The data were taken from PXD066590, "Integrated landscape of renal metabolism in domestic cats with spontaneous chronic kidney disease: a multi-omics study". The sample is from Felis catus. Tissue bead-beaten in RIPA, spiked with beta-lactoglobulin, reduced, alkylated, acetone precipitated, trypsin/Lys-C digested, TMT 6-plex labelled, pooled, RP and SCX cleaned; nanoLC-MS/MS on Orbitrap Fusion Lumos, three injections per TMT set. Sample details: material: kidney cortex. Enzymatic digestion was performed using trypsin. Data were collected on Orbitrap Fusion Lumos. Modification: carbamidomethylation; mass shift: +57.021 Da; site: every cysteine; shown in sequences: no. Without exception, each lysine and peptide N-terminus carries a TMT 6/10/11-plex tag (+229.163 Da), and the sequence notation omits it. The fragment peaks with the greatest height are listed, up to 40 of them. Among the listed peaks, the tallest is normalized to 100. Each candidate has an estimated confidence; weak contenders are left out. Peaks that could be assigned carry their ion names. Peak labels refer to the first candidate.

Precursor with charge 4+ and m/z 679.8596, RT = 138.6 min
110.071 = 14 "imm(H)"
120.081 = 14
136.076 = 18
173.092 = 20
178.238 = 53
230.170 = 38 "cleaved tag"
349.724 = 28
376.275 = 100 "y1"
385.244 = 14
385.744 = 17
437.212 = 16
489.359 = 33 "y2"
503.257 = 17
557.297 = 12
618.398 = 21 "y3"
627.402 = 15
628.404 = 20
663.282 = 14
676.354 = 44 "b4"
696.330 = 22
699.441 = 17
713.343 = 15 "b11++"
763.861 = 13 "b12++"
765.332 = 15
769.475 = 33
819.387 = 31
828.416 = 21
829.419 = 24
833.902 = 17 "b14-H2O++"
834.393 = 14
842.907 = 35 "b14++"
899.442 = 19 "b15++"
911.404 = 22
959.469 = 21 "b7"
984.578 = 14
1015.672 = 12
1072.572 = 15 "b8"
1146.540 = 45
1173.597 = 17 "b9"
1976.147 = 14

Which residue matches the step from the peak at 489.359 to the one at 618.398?
Between the peaks lies a gap of 129.039, matching glutamate (E), for which the residue mass is 129.043.

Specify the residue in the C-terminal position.
The residue is lysine (K).

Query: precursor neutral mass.
2715.409 Da, which is the difference m/z − 1.00728 multiplied by 4.

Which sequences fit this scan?
MSLDPADLTHDTTGLTAEELK
ID confidence: 0.99

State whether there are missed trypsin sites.
No.

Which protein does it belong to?
Cytochrome b5 heme-binding domain-containing protein (NENF, A0ABI7W6Z4), residues 112 to 132.

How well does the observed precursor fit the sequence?
Compared with the calculated m/z (679.8583), the error amounts to +1.9 ppm.